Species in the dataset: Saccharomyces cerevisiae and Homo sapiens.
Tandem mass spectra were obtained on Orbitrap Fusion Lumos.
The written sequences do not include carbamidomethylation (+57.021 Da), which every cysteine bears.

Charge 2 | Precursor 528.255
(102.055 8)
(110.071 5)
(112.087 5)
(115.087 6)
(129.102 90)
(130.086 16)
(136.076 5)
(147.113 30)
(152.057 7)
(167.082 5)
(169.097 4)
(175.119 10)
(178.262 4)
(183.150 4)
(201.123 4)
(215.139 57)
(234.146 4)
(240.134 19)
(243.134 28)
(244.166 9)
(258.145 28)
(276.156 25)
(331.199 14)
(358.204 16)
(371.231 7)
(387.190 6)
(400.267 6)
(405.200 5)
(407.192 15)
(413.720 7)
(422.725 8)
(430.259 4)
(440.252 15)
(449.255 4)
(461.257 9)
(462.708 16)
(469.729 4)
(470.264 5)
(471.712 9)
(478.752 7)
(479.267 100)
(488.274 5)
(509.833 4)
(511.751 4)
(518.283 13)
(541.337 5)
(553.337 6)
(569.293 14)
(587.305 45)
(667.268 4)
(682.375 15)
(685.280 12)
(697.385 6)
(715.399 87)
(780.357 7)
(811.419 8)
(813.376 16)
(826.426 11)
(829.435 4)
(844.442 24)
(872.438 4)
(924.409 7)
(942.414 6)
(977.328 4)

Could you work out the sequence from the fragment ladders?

Converting the precursor at m/z 528.255 (2+) to neutral mass gives 1054.495 Da.

The y ions, taken from the C-terminus, build up from water plus a proton (19.018):
y1 147.113: +128.095 = K
y2 276.156: +129.043 = E
y3 405.200: +129.044 = E
y4 518.283: +113.083 = L/I
y5 685.280: +166.997 = S(+79.97)
y6 813.376: +128.096 = K
y7 942.414: +129.038 = E
Spacing between the final y ion and MH+: 113.09 = L/I

b ladder from the N-terminus, baseline proton = 1.007:
b2 243.134: +242.127 = a gap, perhaps E + L/I, or K + N
b3 371.231: +128.097 = K
b ion 780.357: +409.126 = unidentified residues
Step from the last b ion to MH+ less water: 257.14 = a gap, perhaps A + W, or E + K, or R + T

The match is the peptide LEKS[+79.9663]LEEK. Its calculated mass is 1054.495 Da. Caveat: nothing in these steps tells L from I.

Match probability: 99%
Assignments:
479.267,precursor-H3PO4^2+
129.102,y1-H2O
715.399,y6-H3PO4
215.139,a2
587.305,y5-H3PO4
147.113,y1
243.134,b2
258.145,y2-H2O
276.156,y2
844.442,y7-H3PO4
130.086,y1-NH3
813.376,y6
462.708,y7-H2O^2+
358.204,y6-H3PO4^2+
682.375,b6-H3PO4
440.252,b4-H3PO4
407.192,y6^2+
518.283,y4
685.280,y5
471.712,y7^2+
102.055,imm E
422.725,y7-H3PO4^2+
811.419,b7-H3PO4
780.357,b6
371.231,b3
924.409,y7-H2O
553.337,b5-H3PO4
387.190,y3-H2O
942.414,y7
405.200,y3
667.268,y5-H2O